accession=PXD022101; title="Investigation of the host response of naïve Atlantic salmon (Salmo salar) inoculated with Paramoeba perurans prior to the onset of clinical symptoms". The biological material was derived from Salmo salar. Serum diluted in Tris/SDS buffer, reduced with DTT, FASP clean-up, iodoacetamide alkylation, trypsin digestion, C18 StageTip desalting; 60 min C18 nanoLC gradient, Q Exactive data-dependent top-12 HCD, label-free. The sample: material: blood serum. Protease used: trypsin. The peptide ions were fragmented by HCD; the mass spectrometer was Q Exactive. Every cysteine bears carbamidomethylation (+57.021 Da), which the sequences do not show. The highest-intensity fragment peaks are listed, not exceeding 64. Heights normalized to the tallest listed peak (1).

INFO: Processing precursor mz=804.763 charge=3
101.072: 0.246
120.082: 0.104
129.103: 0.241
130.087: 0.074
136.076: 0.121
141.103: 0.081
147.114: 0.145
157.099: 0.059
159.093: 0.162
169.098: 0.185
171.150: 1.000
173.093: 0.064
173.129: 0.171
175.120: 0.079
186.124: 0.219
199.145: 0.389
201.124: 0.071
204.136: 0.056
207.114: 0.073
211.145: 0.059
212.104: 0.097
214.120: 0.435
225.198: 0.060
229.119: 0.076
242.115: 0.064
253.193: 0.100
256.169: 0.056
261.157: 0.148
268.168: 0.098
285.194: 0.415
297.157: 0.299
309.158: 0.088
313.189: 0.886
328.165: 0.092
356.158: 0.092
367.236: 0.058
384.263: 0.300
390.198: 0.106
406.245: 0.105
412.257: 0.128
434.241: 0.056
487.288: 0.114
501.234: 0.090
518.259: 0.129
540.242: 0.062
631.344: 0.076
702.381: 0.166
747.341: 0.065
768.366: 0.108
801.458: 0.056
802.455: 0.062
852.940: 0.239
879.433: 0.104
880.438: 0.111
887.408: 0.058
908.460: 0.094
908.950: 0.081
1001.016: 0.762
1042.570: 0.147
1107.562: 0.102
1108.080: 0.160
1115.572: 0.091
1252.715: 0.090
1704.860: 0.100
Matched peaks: none made
Putative peptide: unknown
Neutral mass: 2411.267 Da